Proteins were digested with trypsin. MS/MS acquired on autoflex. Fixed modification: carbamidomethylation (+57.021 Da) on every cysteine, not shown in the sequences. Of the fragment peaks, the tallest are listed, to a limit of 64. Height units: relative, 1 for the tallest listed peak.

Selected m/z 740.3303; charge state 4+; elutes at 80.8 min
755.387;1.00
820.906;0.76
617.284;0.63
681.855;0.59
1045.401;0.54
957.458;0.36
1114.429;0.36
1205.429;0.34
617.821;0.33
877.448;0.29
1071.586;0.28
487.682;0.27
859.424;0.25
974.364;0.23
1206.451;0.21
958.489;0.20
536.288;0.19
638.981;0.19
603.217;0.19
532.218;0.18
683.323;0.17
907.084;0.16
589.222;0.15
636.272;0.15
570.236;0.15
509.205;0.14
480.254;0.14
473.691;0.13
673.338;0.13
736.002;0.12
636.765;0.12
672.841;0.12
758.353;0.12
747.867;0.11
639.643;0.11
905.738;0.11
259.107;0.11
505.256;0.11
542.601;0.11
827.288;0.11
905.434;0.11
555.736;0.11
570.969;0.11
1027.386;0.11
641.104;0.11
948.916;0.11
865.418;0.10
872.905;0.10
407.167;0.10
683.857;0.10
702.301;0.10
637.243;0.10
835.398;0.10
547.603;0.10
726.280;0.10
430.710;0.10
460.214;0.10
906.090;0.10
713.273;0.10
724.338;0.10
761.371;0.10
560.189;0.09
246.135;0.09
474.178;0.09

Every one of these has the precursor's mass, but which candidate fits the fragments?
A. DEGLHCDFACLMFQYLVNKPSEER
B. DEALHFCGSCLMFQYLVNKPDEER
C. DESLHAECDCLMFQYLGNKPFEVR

Best fit: A
Ion types: b and y; matched: 19 for A, 3 for B and 1 for C.

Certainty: almost certain, 99%
Peak labels:
487.682: b8^2+
536.288: y9^2+
547.603: y13^3+
560.189: internal-HCDF
570.236: internal-MFQY
603.217: b10^2+
617.284: y5
617.821: y10^2+
672.841: y11-H2O^2+
673.338: y11-NH3^2+
681.855: y11^2+
755.387: y12^2+
820.906: y13^2+
827.288: b7
859.424: y7
877.448: y14^2+
905.434: y22^3+
957.458: y15^2+
958.489: y8
974.364: b8
1027.386: b9-H2O
1045.401: b9
1071.586: y9
1205.429: b10